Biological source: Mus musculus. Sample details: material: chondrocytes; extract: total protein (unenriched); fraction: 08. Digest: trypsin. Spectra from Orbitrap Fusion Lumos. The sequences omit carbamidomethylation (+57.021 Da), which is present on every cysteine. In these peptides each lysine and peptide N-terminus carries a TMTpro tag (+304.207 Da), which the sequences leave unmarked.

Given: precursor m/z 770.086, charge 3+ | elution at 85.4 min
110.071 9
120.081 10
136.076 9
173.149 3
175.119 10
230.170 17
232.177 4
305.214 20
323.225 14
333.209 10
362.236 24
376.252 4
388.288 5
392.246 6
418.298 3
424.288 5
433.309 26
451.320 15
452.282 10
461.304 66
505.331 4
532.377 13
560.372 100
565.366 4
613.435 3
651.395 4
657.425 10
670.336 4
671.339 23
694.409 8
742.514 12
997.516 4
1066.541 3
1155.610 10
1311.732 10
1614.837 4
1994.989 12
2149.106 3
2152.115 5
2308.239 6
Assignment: FLESTDSFNNELKR (high, 90%)
Modifications: only the fixed ones
Formula: C90[13C]14H164N22[15N]4O32
Calculated mass: 2307.2356 Da
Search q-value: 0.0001
Measured neutral mass: 2307.236 Da
Order not fixed by the main ion series: S4-D6, S7-K13
Fragment assignments: imm. F 120.081, y1+ 175.119, cleaved tag 305.214, a1+ 424.288, b1+ 452.282, b2+ 565.366, b3+ 694.409, b6+ 997.516, b7-H2O+ 1066.541, y8+ 1311.732, y11+ 1614.837, prec+ 2308.239